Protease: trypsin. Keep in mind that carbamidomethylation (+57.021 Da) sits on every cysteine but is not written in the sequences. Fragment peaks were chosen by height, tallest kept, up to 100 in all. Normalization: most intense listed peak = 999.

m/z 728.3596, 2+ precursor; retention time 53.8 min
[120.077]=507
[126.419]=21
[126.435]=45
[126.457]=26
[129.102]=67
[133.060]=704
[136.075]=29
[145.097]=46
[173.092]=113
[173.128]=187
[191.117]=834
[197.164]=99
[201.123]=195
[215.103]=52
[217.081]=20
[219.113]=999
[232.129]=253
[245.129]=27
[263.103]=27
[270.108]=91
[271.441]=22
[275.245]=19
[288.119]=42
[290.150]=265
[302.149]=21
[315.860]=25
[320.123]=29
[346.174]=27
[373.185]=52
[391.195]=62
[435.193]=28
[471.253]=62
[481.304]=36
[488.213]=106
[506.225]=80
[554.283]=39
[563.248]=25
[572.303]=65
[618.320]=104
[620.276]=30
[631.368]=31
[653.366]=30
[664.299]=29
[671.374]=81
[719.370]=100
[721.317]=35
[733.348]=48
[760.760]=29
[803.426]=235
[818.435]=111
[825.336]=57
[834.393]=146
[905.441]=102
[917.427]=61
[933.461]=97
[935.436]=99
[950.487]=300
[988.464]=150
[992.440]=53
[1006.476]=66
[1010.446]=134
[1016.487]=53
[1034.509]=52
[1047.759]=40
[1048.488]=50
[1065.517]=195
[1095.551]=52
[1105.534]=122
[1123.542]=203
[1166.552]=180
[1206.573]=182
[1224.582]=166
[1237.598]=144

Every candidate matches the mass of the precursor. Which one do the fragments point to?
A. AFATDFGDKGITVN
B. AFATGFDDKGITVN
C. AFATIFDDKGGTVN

Answer: A

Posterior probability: 0.99
Identified fragments:
* 133.060 = y1
* 145.097 = int(AT-CO)
* 173.092 = int(AT)
* 173.128 = int(TV-CO)
* 191.117 = a2
* 201.123 = int(TV)
* 215.103 = y2-NH3
* 217.081 = int(TD)
* 219.113 = b2
* 232.129 = y2
* 263.103 = int(DF)
* 270.108 = int(ATD-H2O)
* 288.119 = int(ATD)
* 290.150 = b3
* 320.123 = int(DFG)
* 373.185 = b4-H2O
* 391.195 = b4
* 488.213 = b5-H2O
* 506.225 = b5
* 631.368 = y6
* 803.426 = y8
* 825.336 = b8
* 933.461 = y9-NH3
* 935.436 = b9-H2O
* 950.487 = y9
* 992.440 = b10-H2O
* 1010.446 = b10
* 1048.488 = y10-NH3
* 1065.517 = y10
* 1105.534 = b11-H2O
* 1123.542 = b11
* 1166.552 = y11
* 1206.573 = b12-H2O
* 1224.582 = b12
* 1237.598 = y12